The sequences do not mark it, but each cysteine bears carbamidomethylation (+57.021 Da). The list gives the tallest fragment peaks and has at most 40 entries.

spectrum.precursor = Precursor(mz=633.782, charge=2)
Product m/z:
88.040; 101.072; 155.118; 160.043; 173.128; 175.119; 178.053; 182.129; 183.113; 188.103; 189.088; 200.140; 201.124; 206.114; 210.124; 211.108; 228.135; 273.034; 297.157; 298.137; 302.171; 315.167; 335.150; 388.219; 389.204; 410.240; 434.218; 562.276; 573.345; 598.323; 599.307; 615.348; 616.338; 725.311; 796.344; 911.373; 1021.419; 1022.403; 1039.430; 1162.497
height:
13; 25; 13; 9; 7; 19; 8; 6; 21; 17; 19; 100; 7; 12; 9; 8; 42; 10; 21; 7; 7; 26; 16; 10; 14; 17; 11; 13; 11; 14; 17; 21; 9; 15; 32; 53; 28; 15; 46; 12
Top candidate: NLQDAM[+31.9898]QVCR
Assignment confidence: 0.90
Molecular formula: C48H83N17O19S2
Share of listed intensity explained: 59%
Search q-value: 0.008
Neutral mass: 1265.549 Da
Explained peaks: [(200.140, "a2"), (911.373, "y7"), (1039.430, "y8"), (228.135, "b2"), (796.344, "y6"), (1021.419, "y8-H2O"), (101.072, "Q immonium"), (175.119, "y1"), (335.150, "y2"), (725.311, "y5"), (1022.403, "y8-NH3"), (88.040, "D immonium"), (562.276, "y4"), (434.218, "y3"), (210.124, "b2-H2O"), (211.108, "b2-NH3")]

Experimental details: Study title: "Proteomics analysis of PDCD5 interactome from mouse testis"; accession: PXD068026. Biological source: Mus musculus. PDCD5 immunoprecipitation from testis; SDS-PAGE, in-gel reduction, alkylation and trypsin digestion; C18 StageTip cleanup; nano-LC on 25 cm C18 column, 30 min gradient; Q Exactive Plus, HCD, data-dependent acquisition. Sample details: material: testis; genotype: wild type; extract: PDCD5 immunoprecipitate. Protease for the digest: trypsin. Instrument = Q Exactive Plus. Processing: isotope clusters collapsed and converted to charge 1; other peaks left as measured.